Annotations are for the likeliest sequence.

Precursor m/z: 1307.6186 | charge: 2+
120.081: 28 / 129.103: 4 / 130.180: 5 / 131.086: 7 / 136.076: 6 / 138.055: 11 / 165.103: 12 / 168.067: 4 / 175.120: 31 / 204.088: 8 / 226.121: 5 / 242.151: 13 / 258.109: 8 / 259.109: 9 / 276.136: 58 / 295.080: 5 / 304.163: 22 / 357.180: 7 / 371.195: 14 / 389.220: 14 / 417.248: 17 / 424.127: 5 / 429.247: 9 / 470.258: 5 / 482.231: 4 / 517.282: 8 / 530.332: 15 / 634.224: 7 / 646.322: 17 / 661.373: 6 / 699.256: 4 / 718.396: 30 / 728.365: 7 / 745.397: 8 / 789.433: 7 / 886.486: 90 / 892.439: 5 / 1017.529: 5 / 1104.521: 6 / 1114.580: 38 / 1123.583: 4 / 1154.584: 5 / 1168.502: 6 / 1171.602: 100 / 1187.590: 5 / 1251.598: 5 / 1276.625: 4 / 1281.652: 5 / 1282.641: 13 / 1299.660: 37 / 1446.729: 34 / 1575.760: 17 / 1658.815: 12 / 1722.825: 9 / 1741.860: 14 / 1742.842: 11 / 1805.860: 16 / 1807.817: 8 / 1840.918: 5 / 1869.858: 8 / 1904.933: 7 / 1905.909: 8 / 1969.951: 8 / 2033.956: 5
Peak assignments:
1171.602  y11
886.486  y8
276.136  b2
1114.580  y10
1299.660  y12
1446.729  y13
175.120  y1
718.396  y6
120.081  immonium F
304.163  y2
646.322  b5
417.248  y3
1575.760  y14
530.332  y4
389.220  b3
371.195  internal LQE
242.151  internal QL
1282.641  y12-NH3
1658.815  y15-CH4SO
259.109  b2-NH3
745.397  b6
517.282  b4
258.109  internal QE
1869.858  y16
728.365  b6-NH3
789.433  y7
357.180  internal QEV
1168.502  b9
661.373  y5
2033.956  y18-CH4SO
1017.529  y9
295.080  internal M[+15.9949]M[+15.9949]
1281.652  y12-H2O
226.121  internal PAG
1154.584  y11-NH3
First choice: FQLQEVM[+15.9949]M[+15.9949]EFQGPMPAGMLIER
ID confidence: secure
Alternatives: none close
PTMs: oxidation on M7 and oxidation on M8
Formula: C114H180N28O34S4
Backbone bonds with an ion: 19 of 21
Observed mass: 2613.223 Da
Residues the ladder does not order: F1-Q2

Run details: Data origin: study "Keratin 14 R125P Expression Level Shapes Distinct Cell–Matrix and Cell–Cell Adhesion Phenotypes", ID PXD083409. The sample is from Homo sapiens. The sample: material: integrin adhesion complexes from keratinocytes; time: 72 h culture; extract: DTBP-crosslinked integrin adhesion complex isolation, in-gel trypsin digestion. Enzyme used for proteolysis: trypsin. Source instrument: Q Exactive HF.